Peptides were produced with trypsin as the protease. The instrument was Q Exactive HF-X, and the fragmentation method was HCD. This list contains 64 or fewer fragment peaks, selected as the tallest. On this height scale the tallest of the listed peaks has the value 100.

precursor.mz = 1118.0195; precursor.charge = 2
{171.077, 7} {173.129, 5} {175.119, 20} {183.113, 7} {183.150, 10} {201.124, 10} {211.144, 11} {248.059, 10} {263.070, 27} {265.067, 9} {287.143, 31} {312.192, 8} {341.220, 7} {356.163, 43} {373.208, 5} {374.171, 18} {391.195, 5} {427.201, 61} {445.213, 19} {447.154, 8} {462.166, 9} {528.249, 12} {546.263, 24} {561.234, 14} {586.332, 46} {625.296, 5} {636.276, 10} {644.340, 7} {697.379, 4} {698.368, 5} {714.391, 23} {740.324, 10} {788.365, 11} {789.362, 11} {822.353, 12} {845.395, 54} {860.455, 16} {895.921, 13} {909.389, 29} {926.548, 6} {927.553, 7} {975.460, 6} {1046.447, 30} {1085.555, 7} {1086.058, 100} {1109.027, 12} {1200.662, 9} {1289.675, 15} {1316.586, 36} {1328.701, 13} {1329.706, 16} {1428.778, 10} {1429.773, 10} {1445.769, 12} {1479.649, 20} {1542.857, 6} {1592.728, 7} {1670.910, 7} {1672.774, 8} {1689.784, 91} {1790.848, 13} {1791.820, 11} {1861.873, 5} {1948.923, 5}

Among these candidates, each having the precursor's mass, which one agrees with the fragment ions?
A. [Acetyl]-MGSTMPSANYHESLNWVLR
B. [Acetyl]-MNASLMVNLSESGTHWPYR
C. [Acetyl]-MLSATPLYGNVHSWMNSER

C, sequence [Acetyl]-MLSATPLYGNVHSWMNSER.

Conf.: firm
Identified fragments: 173.13: int LS-CO | 175.12: y1 | 183.11: int LS-H2O | 183.15: int PL-CO | 201.12: int LS | 211.14: int PL | 287.14: b2 | 312.19: int TPL | 356.16: b3-H2O | 373.21: int LSAT | 374.17: b3 | 391.20: y3 | 427.20: b4-H2O | 445.21: b4 | 462.17: int MNSE | 528.25: b5-H2O | 546.26: b5 | 625.30: b6-H2O | 636.28: y5 | 644.34: int PLYGNV | 740.32: y12++ | 788.37: y13-NH3++ | 822.35: y6 | 845.40: y14++ | 895.92: y15++ | 909.39: y7 | 1046.45: y8 | 1109.03: precursor-H2O++ | 1316.59: y11 | 1479.65: y12 | 1592.73: y13 | 1672.77: y14-NH3 | 1689.78: y14 | 1790.85: y15 | 1861.87: y16 | 1948.92: y17